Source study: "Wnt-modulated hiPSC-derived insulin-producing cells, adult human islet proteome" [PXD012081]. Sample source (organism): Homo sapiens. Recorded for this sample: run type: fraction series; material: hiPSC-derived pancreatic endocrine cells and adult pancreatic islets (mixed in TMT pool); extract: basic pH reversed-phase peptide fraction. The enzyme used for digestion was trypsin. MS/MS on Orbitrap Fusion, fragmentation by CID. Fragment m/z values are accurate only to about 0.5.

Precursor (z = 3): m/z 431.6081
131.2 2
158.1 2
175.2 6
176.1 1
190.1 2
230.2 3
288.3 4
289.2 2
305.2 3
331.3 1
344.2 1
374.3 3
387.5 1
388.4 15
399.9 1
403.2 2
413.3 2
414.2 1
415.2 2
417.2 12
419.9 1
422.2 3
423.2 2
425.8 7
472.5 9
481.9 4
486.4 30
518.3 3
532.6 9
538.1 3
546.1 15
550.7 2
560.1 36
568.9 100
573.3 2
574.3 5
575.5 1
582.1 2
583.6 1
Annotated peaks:
| m/z | ion |
|---|---|
| 175.2 | y1+ +R |
| 518.3 | y4+ +PVF |
| 481.9 | y6++ +SK[+229.1629] |
| 388.4 | b3++ +[+229.1629]-TSK[+229.1629] |
| 486.4 | b5++ +PV |
| 560.1 | b6++ +F |
| 305.2 | y2-NH3+ |
| 403.2 | y3-H2O+ |
| 425.8 | p-H2O+++ |
Matches:
- [+229.1629]-TSK[+229.1629]PVFR (confidence 90%)
PTMs: a TMT 6/10/11-plex tag on the N-terminus and a TMT 6/10/11-plex tag on K3
Chemical formula: C54[13C]8H103N13[15N]2O14
Theoretical neutral mass: 1291.8018 Da
Mass error: +0.5 ppm
Bond coverage: 4 of 6
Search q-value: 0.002
Protein: Transmembrane protein 126A (TMEM126A, Q9H061)
Precursor neutral mass: 1291.802 Da
Order not shown by the fragments: S2-K3, P4-V5